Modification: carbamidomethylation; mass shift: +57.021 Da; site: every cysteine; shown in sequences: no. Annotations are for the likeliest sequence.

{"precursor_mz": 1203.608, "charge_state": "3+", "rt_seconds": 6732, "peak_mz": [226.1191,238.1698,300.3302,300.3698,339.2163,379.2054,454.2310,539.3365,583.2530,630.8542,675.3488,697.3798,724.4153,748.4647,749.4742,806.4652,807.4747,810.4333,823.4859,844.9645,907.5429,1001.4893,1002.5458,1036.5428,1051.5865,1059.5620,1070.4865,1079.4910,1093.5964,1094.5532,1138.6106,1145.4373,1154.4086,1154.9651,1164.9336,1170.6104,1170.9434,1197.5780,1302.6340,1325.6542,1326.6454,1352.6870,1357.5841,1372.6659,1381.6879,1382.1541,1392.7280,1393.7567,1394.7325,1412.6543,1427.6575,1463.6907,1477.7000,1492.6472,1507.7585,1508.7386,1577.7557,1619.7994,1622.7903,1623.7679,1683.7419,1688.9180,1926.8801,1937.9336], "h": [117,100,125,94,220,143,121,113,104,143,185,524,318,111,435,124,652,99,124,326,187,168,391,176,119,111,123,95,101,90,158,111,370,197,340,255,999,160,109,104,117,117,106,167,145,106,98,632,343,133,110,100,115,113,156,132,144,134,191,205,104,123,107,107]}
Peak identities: 238.1698 y2; 339.2163 y3; 539.3365 y5; 749.4742 y7; 907.5429 y9; 1325.6542 y12; 1492.6472 y13; 379.2054 b3; 675.3488 b6; 807.4747 b7; 630.8542 b11++; 1688.9180 b15; 844.9645 b15++; 1002.5458 b18++; 1507.7585 y14-H3PO4; 1622.7903 y15-H3PO4; 1937.9336 y18-H3PO4; 1352.6870 y25-H3PO4++; 1093.5964 b20-H3PO4++; 1302.6340 b23-H3PO4++; 1381.6879 b25-H3PO4++; 1170.9434 precursor-H3PO4+++; 1197.5780 precursor-H2O+++; 226.1191 internal PQ; 454.2310 internal PQLD
Peptide: SR(+6)EPQAK(+4)PQLDLSIDSLDLS(ph)CEEGTPLSITSK(+4) (confidence 0.90)
Intensity explained: 45%
Backbone bonds with an ion: 13 of 31
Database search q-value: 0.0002
Order not shown by the fragments: S1-E3, P4-A6, P8-D11, L12-D15, S16-D18, C21-E23, G24-T25, P26-L27, S28-I29, S31-K32

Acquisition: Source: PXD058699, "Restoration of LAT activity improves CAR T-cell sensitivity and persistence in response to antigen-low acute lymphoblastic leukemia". The biological material was derived from Homo sapiens. Sample details: strain: Jurkat (CD22BBz CAR clone) co-incubated with NALM6; material: cells; time: 15 min co-incubation; extract: phosphopeptides (TiO2 and Fe-NTA enrichment); fraction: high pH fraction 11. The digestion used trypsin. Instrument = Q Exactive HF-X; fragmentation = HCD.